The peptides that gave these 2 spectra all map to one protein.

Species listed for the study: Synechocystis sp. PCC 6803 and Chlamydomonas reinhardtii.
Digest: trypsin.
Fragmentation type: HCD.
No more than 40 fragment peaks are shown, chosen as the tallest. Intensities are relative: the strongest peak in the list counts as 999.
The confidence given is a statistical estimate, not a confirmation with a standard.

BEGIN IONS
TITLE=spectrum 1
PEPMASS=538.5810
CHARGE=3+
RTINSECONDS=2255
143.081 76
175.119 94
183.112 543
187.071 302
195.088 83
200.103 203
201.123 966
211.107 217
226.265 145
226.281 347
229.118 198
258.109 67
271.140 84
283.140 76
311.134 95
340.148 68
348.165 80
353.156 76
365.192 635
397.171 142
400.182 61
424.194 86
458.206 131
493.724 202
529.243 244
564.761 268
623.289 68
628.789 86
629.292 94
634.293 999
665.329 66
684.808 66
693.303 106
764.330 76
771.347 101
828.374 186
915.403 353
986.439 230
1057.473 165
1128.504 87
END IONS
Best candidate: EVEGAAAASGHPGDW(kyn)R - 0.90
Fragment annotation: 175.12 [y1], 365.19 [y2], 634.29 [y5], 771.35 [y6], 828.37 [y7], 915.40 [y8], 458.21 [y8^2], 986.44 [y9], 493.72 [y9^2], 1057.47 [y10], 529.24 [y10^2], 1128.50 [y11], 564.76 [y11^2], 628.79 [y13^2], 229.12 [b2], 348.17 [y2-NH3], 211.11 [b2-H2O], 340.15 [b3-H2O], 397.17 [b4-H2O], 201.12 [a2], 143.08 [internal-AA], 187.07 [internal-EG], 195.09 [internal-GH], 200.10 [internal-GAA], 258.11 [internal-EGA], 271.14 [internal-GAAA], 353.16 [internal-ASGH], 629.29 [y13^2 13C]

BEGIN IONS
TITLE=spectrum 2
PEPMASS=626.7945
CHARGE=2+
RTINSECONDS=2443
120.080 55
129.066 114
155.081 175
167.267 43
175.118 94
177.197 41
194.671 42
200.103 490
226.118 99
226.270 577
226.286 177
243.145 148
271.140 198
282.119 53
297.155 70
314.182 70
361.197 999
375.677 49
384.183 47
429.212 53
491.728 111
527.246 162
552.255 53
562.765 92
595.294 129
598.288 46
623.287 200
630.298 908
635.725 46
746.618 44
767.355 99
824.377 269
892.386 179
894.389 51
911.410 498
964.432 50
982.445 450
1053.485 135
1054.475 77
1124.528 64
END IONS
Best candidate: GAAAASGHPGDWR - 0.99
Fragment annotation: 175.12 [y1], 361.20 [y2], 630.30 [y5], 767.36 [y6], 384.18 [y6^2], 824.38 [y7], 911.41 [y8], 982.45 [y9], 491.73 [y9^2], 1053.49 [y10], 527.25 [y10^2], 1124.53 [y11], 562.77 [y11^2], 598.29 [y12^2], 129.07 [b2], 200.10 [b3], 271.14 [b4], 429.21 [b6], 623.29 [b8], 892.39 [b11], 894.39 [y8-NH3], 964.43 [y9-H2O], 243.15 [a4], 595.29 [a8], 155.08 [internal-PG], 282.12 [internal-SGH]

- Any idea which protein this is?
  Uncharacterized protein (CHLRE_08g358548v5, A0A2K3DG75, Chlamydomonas reinhardtii).

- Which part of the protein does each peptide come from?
  EVEGAAAASGHPGDWR (66-81), GAAAASGHPGDWR (69-81).

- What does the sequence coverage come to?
  16/88 residues (18%).